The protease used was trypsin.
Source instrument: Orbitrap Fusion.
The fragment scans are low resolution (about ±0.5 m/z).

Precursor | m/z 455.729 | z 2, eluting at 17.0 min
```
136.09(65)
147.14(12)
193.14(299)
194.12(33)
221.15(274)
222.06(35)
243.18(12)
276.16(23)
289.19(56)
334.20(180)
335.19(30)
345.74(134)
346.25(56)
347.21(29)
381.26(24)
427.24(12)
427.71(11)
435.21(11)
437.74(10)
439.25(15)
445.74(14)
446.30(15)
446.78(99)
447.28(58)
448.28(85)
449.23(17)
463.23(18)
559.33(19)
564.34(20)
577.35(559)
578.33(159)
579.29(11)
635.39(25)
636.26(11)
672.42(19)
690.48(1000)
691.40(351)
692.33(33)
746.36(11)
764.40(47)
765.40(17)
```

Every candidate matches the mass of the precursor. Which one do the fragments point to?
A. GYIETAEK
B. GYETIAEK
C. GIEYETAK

It is A, GYIETAEK.

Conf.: 99%
Matched peaks: imm Y = 136.09, y1 = 147.14, a2 = 193.14, b2 = 221.15, y2 = 276.16, y5(2+) = 289.19, b3 = 334.20, y6(2+) = 345.74, y3 = 347.21, p-18(2+) = 446.78, y4 = 448.28, y4 isotope = 449.23, b4 = 463.23, b5 = 564.34, y5 = 577.35, y5 isotope = 578.33, b6 = 635.39, b6 isotope = 636.26, y6 = 690.48, y6 isotope = 691.40, b7 = 764.40, b7 isotope = 765.40